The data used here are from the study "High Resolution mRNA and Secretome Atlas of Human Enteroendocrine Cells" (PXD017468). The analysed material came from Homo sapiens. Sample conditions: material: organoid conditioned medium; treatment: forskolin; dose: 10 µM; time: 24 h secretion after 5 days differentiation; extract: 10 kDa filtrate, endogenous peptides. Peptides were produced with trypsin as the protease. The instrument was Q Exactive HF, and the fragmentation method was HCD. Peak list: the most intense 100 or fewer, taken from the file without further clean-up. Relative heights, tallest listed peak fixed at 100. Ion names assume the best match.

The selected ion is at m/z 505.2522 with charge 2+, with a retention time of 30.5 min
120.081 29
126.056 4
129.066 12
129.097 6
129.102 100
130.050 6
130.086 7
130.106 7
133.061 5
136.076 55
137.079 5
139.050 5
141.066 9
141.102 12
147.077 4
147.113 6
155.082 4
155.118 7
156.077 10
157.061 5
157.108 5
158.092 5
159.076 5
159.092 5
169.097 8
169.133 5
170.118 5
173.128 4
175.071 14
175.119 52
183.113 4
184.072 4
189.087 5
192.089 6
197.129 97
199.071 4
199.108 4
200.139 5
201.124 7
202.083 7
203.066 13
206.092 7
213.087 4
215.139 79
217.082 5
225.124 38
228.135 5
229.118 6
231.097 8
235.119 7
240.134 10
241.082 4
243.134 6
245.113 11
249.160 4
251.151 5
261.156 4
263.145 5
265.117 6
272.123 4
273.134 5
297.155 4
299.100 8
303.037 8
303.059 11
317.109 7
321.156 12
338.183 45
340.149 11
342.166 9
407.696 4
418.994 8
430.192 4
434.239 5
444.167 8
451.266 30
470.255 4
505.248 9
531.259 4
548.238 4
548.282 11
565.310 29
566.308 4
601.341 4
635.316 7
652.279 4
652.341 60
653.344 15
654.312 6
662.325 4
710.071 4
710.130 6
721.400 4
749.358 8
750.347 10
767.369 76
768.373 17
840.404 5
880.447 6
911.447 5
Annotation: 175.119 -> y1 +R, 338.183 -> y2 +Y, 451.266 -> y3 +L, 565.310 -> y4 +N, 652.341 -> y5 +S, 767.369 -> y6 +D, 880.447 -> y7 +L, 243.134 -> b2 +EL, 157.108 -> y1-18, 158.092 -> y1-17, 321.156 -> y2-17, 434.239 -> y3-17, 548.282 -> y4-17, 635.316 -> y5-17, 749.358 -> y6-18, 750.347 -> y6-17, 225.124 -> b2-18, 340.149 -> b3-18, 654.312 -> b6-18, 215.139 -> a2, 505.248 -> prec^2+, 175.071 -> int(DS-28), 184.072 -> int(SN-18), 200.139 -> int(NL-28), 201.124 -> int(LD-28), 202.083 -> int(SN), 203.066 -> int(DS), 228.135 -> int(NL), 229.118 -> int(LD), 299.100 -> int(DSN-18), 317.109 -> int(DSN), 430.192 -> int(LDSN), 136.076 -> imm Y, 137.079 -> imm Y iso1, 566.308 -> y4 iso1, 653.344 -> y5 iso1, 768.373 -> y6 iso1
Top hit: ELDSNLYR (very strong, 99%)
Formula: C43H68N12O16; Calculated monoisotopic mass: 1008.4876 Da; Precursor mass error: +2.2 ppm; Matched intensity: 54%; Bond coverage: 7 of 7; Precursor neutral mass: 1008.490 Da; Order not fixed by the main ion series: none